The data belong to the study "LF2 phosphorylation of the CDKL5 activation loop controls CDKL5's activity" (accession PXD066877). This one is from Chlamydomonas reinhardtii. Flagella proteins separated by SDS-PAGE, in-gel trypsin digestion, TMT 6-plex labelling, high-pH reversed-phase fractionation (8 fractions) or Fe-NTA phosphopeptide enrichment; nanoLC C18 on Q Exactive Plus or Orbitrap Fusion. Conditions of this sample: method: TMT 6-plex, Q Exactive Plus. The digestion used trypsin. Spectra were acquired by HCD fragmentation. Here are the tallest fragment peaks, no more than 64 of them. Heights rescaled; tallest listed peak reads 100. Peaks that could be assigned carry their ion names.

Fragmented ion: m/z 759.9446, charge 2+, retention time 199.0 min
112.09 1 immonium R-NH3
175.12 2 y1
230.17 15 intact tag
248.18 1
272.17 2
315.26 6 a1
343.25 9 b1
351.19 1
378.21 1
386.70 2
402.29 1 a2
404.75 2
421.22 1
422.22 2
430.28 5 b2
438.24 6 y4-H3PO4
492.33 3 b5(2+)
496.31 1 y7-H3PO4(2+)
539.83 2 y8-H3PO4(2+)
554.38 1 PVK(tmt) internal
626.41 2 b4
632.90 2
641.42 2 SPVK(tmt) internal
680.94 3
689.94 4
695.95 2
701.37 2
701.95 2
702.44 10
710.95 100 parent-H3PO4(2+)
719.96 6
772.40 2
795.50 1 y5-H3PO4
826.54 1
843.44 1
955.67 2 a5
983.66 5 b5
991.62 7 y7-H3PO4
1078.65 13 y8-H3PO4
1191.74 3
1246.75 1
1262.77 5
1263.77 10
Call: (tmt)-ISPVK(tmt)PPS(ph)R - high
Modifications: a TMT 6/10/11-plex tag on the N-terminus, a TMT 6/10/11-plex tag on K5 and phosphorylation on S8; Formula: C60[13C]8H118N15[15N]2O19P; Calculated mass: 1517.8737 Da; Precursor mass error: +0.6 ppm; Explained intensity: 73%; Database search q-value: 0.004; From protein: Uncharacterized protein (CHLRE_07g350350v5, A8IU61); Neutral mass: 1517.875 Da; Stretches of unproven order: P3-V4, P6-S8